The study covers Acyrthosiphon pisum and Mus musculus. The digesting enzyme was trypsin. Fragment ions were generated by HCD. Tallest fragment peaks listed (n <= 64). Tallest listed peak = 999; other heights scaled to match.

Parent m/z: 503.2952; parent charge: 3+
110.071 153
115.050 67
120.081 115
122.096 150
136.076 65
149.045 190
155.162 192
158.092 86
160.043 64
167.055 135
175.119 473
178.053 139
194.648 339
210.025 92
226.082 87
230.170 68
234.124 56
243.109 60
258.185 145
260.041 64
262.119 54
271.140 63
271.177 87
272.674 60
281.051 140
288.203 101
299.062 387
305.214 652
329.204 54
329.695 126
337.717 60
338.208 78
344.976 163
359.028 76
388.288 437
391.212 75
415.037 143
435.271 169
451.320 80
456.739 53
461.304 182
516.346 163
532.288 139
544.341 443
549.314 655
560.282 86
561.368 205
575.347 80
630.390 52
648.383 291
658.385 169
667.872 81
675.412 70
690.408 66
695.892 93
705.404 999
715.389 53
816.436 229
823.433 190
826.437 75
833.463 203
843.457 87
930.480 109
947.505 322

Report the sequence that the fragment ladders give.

Given a precursor m/z of 503.2952 and a charge of 3+, the neutral mass equals 1506.864 Da.

y ions in order from the C-terminus, measured from water plus a proton (19.018):
y1 175.119: +156.101 = R
y2 288.203: +113.084 = L/I
y3 435.271: +147.068 = F
y4 549.314: +114.043 = N
y5 648.383: +99.069 = V
y6 705.404: +57.021 = G
y7 833.463: +128.059 = Q
y8 947.505: +114.042 = N
The whole peptide (MH+) lies 560.37 above the last y ion, matching a gap that could be K(+304.21) + Q

b series, N-terminal residue first, counted from a proton (1.007):
b2 561.368: +560.361 = a gap that could be K(+304.21) + Q
b3 675.412: +114.044 = N

These singly charged ions give only part of the sequence: {560.361}NQGVNFLR. L stands for leucine or isoleucine, which have the same mass.

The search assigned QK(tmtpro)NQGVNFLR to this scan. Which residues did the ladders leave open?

Gap 560.361 -> QK(tmtpro) (560.361)
The whole peptide comes to 1506.859 Da, against 1506.864 measured.

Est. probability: 99%
Fragment matches: 705.404 y6 | 549.314 y4 | 305.214 intact tag | 175.119 y1 | 544.341 b2-NH3 | 947.505 y8 | 648.383 y5 | 816.436 y7-NH3 | 561.368 b2 | 833.463 y7 | 435.271 y3 | 658.385 b3-NH3 | 532.288 y4-NH3 | 329.695 b3-NH3^2+ | 120.081 immonium F | 930.480 y8-NH3 | 288.203 y2 | 271.177 y2-NH3 | 843.457 b5-NH3 | 158.092 y1-NH3 | 338.208 b3^2+ | 675.412 b3 | 690.408 y9^2+ | 271.140 internal-GVN | 243.109 internal-NQ | 272.674 b2-NH3^2+ | 234.124 internal-NF-CO | 329.204 b3-H2O^2+ | 262.119 internal-NF